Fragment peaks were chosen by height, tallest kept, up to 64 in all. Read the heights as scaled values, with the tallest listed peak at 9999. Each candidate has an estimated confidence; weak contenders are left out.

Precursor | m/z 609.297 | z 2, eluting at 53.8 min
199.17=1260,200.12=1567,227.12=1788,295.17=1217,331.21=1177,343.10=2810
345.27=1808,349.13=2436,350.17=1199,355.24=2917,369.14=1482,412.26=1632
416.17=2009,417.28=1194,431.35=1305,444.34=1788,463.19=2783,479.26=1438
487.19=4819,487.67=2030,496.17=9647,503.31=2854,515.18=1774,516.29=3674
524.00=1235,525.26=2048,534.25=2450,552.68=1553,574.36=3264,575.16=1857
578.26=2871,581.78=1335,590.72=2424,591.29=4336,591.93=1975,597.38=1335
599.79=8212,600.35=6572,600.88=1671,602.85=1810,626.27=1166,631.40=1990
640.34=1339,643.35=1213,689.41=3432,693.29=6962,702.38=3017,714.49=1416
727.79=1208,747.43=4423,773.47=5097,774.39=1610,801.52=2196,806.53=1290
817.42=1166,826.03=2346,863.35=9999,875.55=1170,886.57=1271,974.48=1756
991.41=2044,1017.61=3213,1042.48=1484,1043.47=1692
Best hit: LLQGLDDQC[Carbamidomethyl]R
ID confidence: secure, 99%
Modified residues: carbamidomethylation on C9
Calculated mass: 1216.5870 Da
Explained intensity: 33%
Bond coverage: 7 of 9
Source protein: Myosin motor domain-containing protein (AB1Y20_023412, A0AB34JGY1)
Location: 773-782
Taxon: Prymnesium parvum
Measured neutral mass: 1216.579 Da
Annotated peaks: a2 (199.17), b2 (227.12), b3 (355.24), b4 (412.26), y3 (463.19), y8^2 (496.17), b5 (525.26), y4 (578.26), parent-H2O^2 (600.35), b6 (640.34), y5 (693.29), y7 (863.35), y8 (991.41), b9 (1043.47)

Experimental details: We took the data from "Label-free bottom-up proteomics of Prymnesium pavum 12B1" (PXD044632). The sample was prepared from Prymnesium parvum. Sample details: strain: 12B1; material: lyophilized cell pellet; extract: tryptic peptides (urea/SDS lysate). Peptides were produced with trypsin as the protease. The instrument in this experiment was Orbitrap Fusion; ions were fragmented by CID. Fragment tolerance: 0.5 m/z.